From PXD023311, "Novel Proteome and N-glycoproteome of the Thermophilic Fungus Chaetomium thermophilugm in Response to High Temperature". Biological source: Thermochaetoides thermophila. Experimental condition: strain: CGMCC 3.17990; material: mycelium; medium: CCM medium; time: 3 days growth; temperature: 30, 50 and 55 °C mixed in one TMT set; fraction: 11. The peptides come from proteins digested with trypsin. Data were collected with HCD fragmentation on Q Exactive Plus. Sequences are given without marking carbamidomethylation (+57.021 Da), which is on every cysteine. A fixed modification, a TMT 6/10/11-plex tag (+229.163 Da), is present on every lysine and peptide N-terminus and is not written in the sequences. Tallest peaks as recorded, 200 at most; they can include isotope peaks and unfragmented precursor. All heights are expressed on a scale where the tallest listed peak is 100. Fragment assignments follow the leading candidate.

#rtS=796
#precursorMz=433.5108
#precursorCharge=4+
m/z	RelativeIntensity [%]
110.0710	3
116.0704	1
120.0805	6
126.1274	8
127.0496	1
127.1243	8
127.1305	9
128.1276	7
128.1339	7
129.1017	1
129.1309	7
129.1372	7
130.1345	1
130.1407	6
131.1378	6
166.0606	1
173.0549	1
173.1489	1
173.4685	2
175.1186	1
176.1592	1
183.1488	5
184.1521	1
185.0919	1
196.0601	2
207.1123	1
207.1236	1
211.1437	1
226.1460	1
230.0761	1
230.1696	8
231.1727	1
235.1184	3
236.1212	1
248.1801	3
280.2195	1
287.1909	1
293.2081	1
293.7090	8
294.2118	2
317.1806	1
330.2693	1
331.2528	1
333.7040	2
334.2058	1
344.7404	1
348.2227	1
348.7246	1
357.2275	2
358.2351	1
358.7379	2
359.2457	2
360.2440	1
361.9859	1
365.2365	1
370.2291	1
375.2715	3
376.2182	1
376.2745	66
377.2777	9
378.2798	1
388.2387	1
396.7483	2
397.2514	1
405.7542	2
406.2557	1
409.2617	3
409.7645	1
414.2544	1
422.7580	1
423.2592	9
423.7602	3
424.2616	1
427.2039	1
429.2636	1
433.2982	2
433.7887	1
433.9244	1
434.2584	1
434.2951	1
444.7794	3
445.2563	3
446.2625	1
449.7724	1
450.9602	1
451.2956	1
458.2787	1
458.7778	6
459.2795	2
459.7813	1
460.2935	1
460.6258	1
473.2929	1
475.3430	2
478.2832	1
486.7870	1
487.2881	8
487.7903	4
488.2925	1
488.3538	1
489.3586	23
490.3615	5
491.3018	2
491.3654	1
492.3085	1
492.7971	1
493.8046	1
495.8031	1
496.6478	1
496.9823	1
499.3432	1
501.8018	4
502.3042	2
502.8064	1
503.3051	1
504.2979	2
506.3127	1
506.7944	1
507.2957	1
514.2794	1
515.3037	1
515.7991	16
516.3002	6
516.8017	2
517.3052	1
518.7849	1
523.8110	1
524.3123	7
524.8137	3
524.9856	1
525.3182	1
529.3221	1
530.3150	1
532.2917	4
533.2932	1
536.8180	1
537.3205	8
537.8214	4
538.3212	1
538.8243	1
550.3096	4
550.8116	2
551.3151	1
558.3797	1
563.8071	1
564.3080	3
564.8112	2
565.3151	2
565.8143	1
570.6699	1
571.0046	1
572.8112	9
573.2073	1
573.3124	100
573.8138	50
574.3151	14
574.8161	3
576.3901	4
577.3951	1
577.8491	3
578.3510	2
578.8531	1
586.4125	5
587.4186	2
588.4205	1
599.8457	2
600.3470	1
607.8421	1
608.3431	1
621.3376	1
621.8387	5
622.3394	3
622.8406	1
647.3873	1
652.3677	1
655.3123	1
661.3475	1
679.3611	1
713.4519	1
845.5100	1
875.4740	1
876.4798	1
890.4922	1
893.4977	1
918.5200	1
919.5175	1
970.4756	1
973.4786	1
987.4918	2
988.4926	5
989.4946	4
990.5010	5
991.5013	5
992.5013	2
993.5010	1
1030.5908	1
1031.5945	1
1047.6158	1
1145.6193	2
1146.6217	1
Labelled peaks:
y1 +K	376.2745
y2 +L	489.3586
y3 +P	586.4125
y3(2+)	293.7090
b2(2+) +KE	358.7379
b3 +E	845.5100
b3(2+)	423.2592
b4(2+) +A	458.7778
b5(2+) +G	487.2881
b6 +G	1030.5908
b6(2+)	515.7991
b7 +D	1145.6193
b7(2+)	573.3124
b8(2+) +P	621.8387
y1-17	359.2457
b3-18(2+)	414.2544
b4-18(2+)	449.7724
b5-18(2+)	478.2832
b6-18(2+)	506.7944
b7-18(2+)	564.3080
int GD	173.0549
int PL-28	183.1488
int PL	211.1437
int GGD	230.0761
tag ion	230.1696
tag reporter	126.1274
tag reporter	127.1243
tag reporter	127.1305
tag reporter	128.1276
tag reporter	128.1339
tag reporter	129.1309
tag reporter	129.1372
tag reporter	130.1345
tag reporter	130.1407
tag reporter	131.1378
int PL-28 isotope	184.1521
tag ion isotope	231.1727
y3(2+) isotope	294.2118
y1 isotope	377.2777
y1 2nd isotope	378.2798
b3(2+) isotope	423.7602
b3(2+) 2nd isotope	424.2616
b4(2+) isotope	459.2795
b4(2+) 2nd isotope	459.7813
b5(2+) isotope	487.7903
b5(2+) 2nd isotope	488.2925
y2 isotope	490.3615
y2 2nd isotope	491.3654
b6-18(2+) isotope	507.2957
b6(2+) isotope	516.3002
b6(2+) 2nd isotope	516.8017
b6(2+) 3rd isotope	517.3052
b7-18(2+) isotope	564.8112
b7-18(2+) 2nd isotope	565.3151
b7-18(2+) 3rd isotope	565.8143
b7(2+) isotope	573.8138
b7(2+) 2nd isotope	574.3151
b7(2+) 3rd isotope	574.8161
y3 isotope	587.4186
y3 2nd isotope	588.4205
b8(2+) isotope	622.3394
b8(2+) 2nd isotope	622.8406
b6 isotope	1031.5945
b7 isotope	1146.6217
Leading candidate: KEEAGGDPLK, high, 99%
Mods: only the fixed ones; Chemical formula: C68[13C]12H134N15[15N]3O23; Calculated monoisotopic mass: 1730.0183 Da; Precursor mass error: -2.4 ppm; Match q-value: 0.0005; Protein: RNA recognition motif-containing protein (CTHT_0044440, G0S940); Position in protein: 220-229; Measured neutral mass: 1730.014 Da
Likely also present: GTGSFEDPHTVK, 4+, precursor 433.99. Ions: b2 388.2387, b3 445.2563, y2 475.3430, b4 532.2917, y3 576.3901, b5 679.3611, y4 713.4519